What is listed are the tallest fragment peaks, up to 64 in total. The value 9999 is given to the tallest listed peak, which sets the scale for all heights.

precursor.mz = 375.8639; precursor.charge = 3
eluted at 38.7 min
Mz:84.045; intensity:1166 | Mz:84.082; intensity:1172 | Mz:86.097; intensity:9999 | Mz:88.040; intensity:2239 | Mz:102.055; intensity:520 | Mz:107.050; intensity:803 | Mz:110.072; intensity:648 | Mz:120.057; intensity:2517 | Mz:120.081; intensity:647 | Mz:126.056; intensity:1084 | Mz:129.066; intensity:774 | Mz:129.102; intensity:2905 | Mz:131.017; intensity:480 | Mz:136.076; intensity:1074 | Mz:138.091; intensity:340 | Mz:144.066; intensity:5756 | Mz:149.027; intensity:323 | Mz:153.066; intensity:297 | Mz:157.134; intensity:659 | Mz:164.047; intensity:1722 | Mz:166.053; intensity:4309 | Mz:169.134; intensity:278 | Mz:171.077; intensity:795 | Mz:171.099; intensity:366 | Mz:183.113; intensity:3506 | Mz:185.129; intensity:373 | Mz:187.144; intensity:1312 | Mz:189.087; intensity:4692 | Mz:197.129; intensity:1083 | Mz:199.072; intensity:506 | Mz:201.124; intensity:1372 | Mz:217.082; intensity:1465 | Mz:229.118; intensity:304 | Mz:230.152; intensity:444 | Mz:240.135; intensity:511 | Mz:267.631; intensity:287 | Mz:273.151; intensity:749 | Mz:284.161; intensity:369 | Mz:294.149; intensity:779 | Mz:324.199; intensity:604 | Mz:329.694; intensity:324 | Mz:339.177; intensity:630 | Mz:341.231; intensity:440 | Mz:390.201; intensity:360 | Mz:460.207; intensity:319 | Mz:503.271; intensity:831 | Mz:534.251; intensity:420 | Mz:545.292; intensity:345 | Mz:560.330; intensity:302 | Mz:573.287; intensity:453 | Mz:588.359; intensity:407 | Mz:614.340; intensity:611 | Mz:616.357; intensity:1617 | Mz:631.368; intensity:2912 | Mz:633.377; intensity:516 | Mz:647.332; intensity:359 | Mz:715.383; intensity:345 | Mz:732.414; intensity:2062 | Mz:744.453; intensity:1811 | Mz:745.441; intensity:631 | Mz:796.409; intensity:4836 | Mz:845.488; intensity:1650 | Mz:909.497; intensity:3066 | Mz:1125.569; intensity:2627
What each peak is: 166.053 is y1 +M[Oxidation], 294.149 is y2 +K, 796.409 is y6, 909.497 is y7 +I, 217.082 is b2 +DT, 102.055 is y1-CH4SO, 230.152 is y2-CH4SO, 732.414 is y6-CH4SO, 390.201 is y6-NH3++, 199.072 is b2-H2O, 88.040 is a1, 189.087 is a2, 1125.569 is prec, 341.231 is IAR internal, 503.271 is ARFQ internal, 560.330 is RFQK internal, 84.045 is immonium Q-NH3, 84.082 is immonium K-NH3, 86.097 is immonium L/I, 120.081 is immonium F
Sequence: DTIARFQKM[Oxidation] [highly likely, 90%]
PTMs: oxidation on M9; Theoretical neutral mass: 1124.5648 Da; Intensity explained: 49%; Bond coverage: 4 of 8; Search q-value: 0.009; Protein match: Leucine--tRNA ligase, mitochondrial (LARS2, Q15031); Protein positions: 109-117; Neutral mass: 1124.570 Da; Stretches of unproven order: D1-T2, A4-Q7

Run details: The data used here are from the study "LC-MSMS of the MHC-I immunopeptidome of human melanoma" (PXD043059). Organism(s): Homo sapiens. Recorded for this sample: extract: MHC class I immunoprecipitated peptides. The analysis was done without digesting the sample with a protease. Measured on orbitrap.